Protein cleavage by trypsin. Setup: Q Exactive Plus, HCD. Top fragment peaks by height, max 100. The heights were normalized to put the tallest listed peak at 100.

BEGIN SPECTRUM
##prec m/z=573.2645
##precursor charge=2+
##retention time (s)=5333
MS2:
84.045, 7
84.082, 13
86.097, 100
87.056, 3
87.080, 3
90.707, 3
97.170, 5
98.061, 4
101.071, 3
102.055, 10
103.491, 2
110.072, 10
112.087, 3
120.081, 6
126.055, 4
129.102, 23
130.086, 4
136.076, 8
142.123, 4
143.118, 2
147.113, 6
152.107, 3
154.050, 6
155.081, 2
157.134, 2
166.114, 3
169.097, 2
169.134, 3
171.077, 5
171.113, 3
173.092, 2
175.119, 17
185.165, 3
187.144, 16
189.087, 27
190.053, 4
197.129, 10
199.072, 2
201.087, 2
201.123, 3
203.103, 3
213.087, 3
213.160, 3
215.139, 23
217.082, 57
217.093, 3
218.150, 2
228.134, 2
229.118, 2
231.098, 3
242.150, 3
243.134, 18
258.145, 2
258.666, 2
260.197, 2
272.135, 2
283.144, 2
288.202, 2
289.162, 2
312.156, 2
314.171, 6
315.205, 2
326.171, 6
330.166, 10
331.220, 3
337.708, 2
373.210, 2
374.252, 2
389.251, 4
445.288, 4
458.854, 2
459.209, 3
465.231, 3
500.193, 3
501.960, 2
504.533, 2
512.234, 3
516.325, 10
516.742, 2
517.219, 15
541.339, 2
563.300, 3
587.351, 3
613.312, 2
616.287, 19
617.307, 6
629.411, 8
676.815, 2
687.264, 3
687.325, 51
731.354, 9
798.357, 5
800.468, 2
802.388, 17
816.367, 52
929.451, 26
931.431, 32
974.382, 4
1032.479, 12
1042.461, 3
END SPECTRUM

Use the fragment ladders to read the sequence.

The precursor is at m/z 573.2645, its charge is 2+, and its neutral mass is 1144.514 Da.

y ions read from the C-terminal end; the starting point is water plus a proton (19.018):
y1 175.119: +156.101 = R
y2 289.162: +114.043 = N
y3 517.219: +228.057 = C(+125.05)
y4 616.287: +99.068 = V
y5 687.325: +71.038 = A
y6 816.367: +129.042 = E
y7 929.451: +113.084 = L/I
Last y ion to whole peptide (MH+): 216.07 = possibly D + T, or E + S

The b-ion series, read from the N-terminus, with a start of 1.007 (one proton):
b2 217.082: +216.075 = possibly D + T, or E + S
b3 330.166: +113.084 = L/I
b4 459.209: +129.043 = E

Combined: [gap 216.075]LEAVC[Nethylmaleimide]NR. These steps give only the mass of each gap. Leu and Ile weigh the same, so both are written L.

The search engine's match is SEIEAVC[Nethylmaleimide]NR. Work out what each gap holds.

SE accounts for the 216.075 gap (calc. 216.075).
Total: 1144.518 Da calculated, 1144.514 Da from the precursor.

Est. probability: 0.99
Interpreted peaks: 86.097 [immonium L/I], 217.082 [b(2)], 816.367 [y(6)], 687.325 [y(5)], 189.087 [a(2)], 929.451 [y(7)], 616.287 [y(4)], 243.134 [internal-EI], 175.119 [y(1)], 517.219 [y(3)], 102.055 [immonium E], 330.166 [b(3)], 84.045 [immonium E-H2O], 314.171 [internal-IEA], 798.357 [y(6)-H2O], 459.209 [b(4)], 465.231 [y(7)++], 87.056 [immonium N], 500.193 [y(3)-NH3], 171.113 [internal-AV], 112.087 [immonium R-NH3], 512.234 [b(5)-H2O], 201.087 [internal-EA], 289.162 [y(2)], 312.156 [b(3)-H2O], 173.092 [internal-EA-CO], 199.072 [b(2)-H2O], 272.135 [y(2)-NH3], 143.118 [internal-AV-CO]
Probably co-isolated: LTEANC[Nethylmaleimide]TIR, charge 2, m/z 573.28; its peaks: 215.139 [b(2)], 288.202 [y(2)], 389.251 [y(3)], 617.307 [y(4)], 731.354 [y(5)], 802.388 [y(6)], 931.431 [y(7)], 1032.479 [y(8)]